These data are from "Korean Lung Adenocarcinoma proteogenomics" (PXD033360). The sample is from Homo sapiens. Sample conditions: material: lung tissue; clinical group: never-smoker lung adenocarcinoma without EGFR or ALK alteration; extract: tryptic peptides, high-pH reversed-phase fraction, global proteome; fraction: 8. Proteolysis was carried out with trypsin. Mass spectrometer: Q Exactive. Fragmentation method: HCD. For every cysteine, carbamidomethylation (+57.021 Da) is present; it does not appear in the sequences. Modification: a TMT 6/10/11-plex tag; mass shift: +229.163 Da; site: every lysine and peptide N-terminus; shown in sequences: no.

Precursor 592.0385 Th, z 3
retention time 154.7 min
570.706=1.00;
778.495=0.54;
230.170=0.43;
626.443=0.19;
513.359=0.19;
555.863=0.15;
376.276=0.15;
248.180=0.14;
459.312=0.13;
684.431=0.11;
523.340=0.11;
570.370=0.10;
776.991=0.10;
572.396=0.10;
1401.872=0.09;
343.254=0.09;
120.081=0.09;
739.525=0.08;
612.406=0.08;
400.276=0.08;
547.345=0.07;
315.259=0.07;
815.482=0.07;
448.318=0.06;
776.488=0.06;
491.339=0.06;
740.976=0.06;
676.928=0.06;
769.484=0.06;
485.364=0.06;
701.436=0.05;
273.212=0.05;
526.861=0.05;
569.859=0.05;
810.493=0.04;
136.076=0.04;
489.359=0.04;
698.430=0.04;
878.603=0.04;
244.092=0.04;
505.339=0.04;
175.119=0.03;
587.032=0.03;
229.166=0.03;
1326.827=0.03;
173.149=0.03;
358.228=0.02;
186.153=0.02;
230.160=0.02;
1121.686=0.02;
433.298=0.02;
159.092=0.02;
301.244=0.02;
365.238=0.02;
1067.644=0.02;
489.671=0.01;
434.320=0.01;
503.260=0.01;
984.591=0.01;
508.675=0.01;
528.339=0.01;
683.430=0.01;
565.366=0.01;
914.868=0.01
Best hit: LGIILRNELM(+15.99)K
Probability: 0.98
Next best: none found
Precursor mass error: -0.9 ppm
Bonds covered: 9 of 10
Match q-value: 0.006
Protein match: Ornithine aminotransferase, mitochondrial (OAT, P04181)
Position in protein: 352-362
Protein's organism: Homo sapiens
Precursor neutral mass: 1773.094 Da
Order not fixed by the main ion series: L9-M10
What each peak is:
570.706=1.00 precursor-CH4SO^3+;
778.495=0.54 ?;
230.170=0.43 intact tag;
626.443=0.19 b4;
513.359=0.19 b3;
555.863=0.15 ?;
376.276=0.15 y1;
248.180=0.14 ?;
459.312=0.13 y2-CH4SO;
684.431=0.11 ?;
523.340=0.11 ?;
570.370=0.10 ?;
776.991=0.10 ?;
572.396=0.10 y3-CH4SO;
1401.872=0.09 ?;
343.254=0.09 b1;
120.081=0.09 ?;
739.525=0.08 b5;
612.406=0.08 ?;
400.276=0.08 b2;
547.345=0.07 ?;
315.259=0.07 a1;
815.482=0.07 y5-CH4SO;
448.318=0.06 b6^2+;
776.488=0.06 ?;
491.339=0.06 ?;
740.976=0.06 ?;
676.928=0.06 ?;
769.484=0.06 ?;
485.364=0.06 a3;
701.436=0.05 y4-CH4SO;
273.212=0.05 ?;
526.861=0.05 ?;
569.859=0.05 b8^2+;
810.493=0.04 ?;
136.076=0.04 ?;
489.359=0.04 ?;
698.430=0.04 ?;
878.603=0.04 b6-NH3;
244.092=0.04 ?;
505.339=0.04 b7^2+;
175.119=0.03 ?;
587.032=0.03 ?;
229.166=0.03 ?;
1326.827=0.03 ?;
173.149=0.03 ?;
358.228=0.02 ?;
186.153=0.02 ?;
230.160=0.02 ?;
1121.686=0.02 b8-NH3;
433.298=0.02 ?;
159.092=0.02 ?;
301.244=0.02 ?;
365.238=0.02 ?;
1067.644=0.02 ?;
489.671=0.01 ?;
434.320=0.01 ?;
503.260=0.01 ?;
984.591=0.01 ?;
508.675=0.01 ?;
528.339=0.01 ?;
683.430=0.01 ?;
565.366=0.01 ?;
914.868=0.01 ?